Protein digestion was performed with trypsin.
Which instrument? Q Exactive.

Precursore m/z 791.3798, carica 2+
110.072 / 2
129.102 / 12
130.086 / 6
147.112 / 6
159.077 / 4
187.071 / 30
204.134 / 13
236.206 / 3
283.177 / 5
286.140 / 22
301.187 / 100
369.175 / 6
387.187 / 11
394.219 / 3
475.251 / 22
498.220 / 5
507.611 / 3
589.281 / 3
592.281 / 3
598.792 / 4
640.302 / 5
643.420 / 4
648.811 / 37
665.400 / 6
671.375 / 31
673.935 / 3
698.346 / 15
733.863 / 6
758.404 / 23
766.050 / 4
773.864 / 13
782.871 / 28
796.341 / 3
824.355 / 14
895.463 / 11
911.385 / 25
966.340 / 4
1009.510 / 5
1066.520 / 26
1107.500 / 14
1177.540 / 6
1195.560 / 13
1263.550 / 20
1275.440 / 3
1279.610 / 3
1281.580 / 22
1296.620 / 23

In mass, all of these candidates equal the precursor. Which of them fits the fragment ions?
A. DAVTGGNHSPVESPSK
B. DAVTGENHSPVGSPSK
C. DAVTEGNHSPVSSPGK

Candidate C. A count of matched b and y ions gives 9 for A, 17 for B and 21 for C.

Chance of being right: 0.99
Interpreted peaks: imm. H 110.072, y1-H2O 129.102, y1-NH3 130.086, y1 147.112, a2 159.077, b2 187.071, y2 204.134, y3-H2O 283.177, b3 286.140, y3 301.187, b4-H2O 369.175, b4 387.187, y5 475.251, b5-H2O 498.220, y12-H2O 2+ 589.281, y13-NH3 2+ 640.302, y13 2+ 648.811, y7 671.375, y14 2+ 698.346, y15 2+ 733.863, y8 758.404, parent-NH3 2+ 782.871, b8 824.355, y9 895.463, b9 911.385, y10 1009.510, y11 1066.520, b11 1107.500, y12 1195.560, b13-H2O 1263.550, b13 1281.580, y13 1296.620